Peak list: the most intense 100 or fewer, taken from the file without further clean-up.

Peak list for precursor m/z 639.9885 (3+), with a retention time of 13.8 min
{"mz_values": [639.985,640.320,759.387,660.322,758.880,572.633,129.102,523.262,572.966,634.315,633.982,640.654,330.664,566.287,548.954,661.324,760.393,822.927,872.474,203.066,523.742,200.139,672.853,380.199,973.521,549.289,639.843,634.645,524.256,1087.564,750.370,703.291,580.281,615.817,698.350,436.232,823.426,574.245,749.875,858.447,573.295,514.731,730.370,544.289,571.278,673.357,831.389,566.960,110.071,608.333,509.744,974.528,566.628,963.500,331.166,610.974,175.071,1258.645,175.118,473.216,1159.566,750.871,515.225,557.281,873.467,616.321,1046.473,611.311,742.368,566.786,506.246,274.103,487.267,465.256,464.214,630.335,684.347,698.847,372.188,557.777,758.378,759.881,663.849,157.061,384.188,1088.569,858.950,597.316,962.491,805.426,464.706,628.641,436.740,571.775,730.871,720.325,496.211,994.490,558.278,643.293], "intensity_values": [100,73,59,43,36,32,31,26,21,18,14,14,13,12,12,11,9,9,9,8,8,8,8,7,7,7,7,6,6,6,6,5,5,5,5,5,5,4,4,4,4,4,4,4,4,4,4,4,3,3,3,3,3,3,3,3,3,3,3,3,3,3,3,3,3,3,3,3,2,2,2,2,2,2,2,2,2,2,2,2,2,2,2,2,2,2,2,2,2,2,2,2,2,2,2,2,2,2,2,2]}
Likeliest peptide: SDAKGDEKNTIVHSFNR
Posterior probability: 0.99
Modified residues: none
Calculated mass: 1916.9341 Da
Bond coverage: 15 of 16
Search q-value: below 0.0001
Protein: Aconitate hydratase A (Celly_0466, F0R9H9)
Precursor neutral mass: 1916.944 Da
Order not shown by the fragments: F15-N16
Fragment assignments: 110.071 (imm(H)), 175.071 (a2), 175.118 (y1), 200.139 (int(AK)), 203.066 (b2), 274.103 (b3), 330.664 (y5(2+)), 331.166 (y5(2+) M+1), 372.188 (int(EKN)), 380.199 (y6(2+)), 384.188 (b4-H2O), 436.232 (y3), 436.740 (y7(2+)), 464.214 (b9-H2O(2+)), 464.706 (b9-NH3(2+)), 473.216 (b9(2+)), 487.267 (y8(2+)), 514.731 (b10-H2O(2+)), 515.225 (b10-NH3(2+)), 523.262 (y4), 523.742 (b10(2+)), 544.289 (y9(2+)), 548.954 (y14(3+)), 549.289 (y14(3+) M+1), 571.278 (b11-H2O(2+)), 571.775 (b11-H2O(2+) M+1), 572.633 (y15(3+)), 572.966 (y15(3+) M+1), 574.245 (b6), 580.281 (b11(2+)), 608.333 (y10(2+)), 610.974 (y16(3+)), 611.311 (y16(3+) M+1), 633.982 (prec-H2O(3+)), 634.315 (prec-NH3(3+)), 634.645 (prec-NH3(3+) M+1), 639.985 (prec(3+)), 640.320 (prec(3+) M+1), 640.654 (prec(3+) M+2), 643.293 (y5-NH3), 660.322 (y5), 661.324 (y5 M+1), 663.849 (y11-H2O(2+)), 672.853 (y11(2+)), 673.357 (y11(2+) M+1), 698.350 (b13(2+)), 698.847 (b13(2+) M+1), 703.291 (b7), 730.370 (y12(2+)), 730.871 (y12(2+) M+1), 742.368 (y6-NH3), 749.875 (y13-H2O(2+)), 750.370 (y13-NH3(2+)), 750.871 (y13-NH3(2+) M+1), 758.880 (y13(2+)), 759.387 (y6), 760.393 (y6 M+1), 822.927 (y14(2+)), 823.426 (y14(2+) M+1), 831.389 (b8), 858.447 (y15(2+)), 858.950 (y15(2+) M+1), 872.474 (y7), 973.521 (y8), 974.528 (y8 M+1), 1046.473 (b10), 1087.564 (y9), 1088.569 (y9 M+1), 1159.566 (b11)

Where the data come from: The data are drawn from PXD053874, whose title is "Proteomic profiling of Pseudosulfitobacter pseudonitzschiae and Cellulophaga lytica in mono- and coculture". Organisms in this study: Cellulophaga lytica and Pseudosulfitobacter pseudonitzschiae. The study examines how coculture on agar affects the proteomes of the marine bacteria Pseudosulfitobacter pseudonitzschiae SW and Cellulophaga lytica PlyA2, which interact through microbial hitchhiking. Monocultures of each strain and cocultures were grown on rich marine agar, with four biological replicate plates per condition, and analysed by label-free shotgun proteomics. Sample details: material: cells from agar colonies; medium: RMAR agar (1.2% agar). The protease used was trypsin. Instrument: Orbitrap Exploris 480; fragmentation: HCD.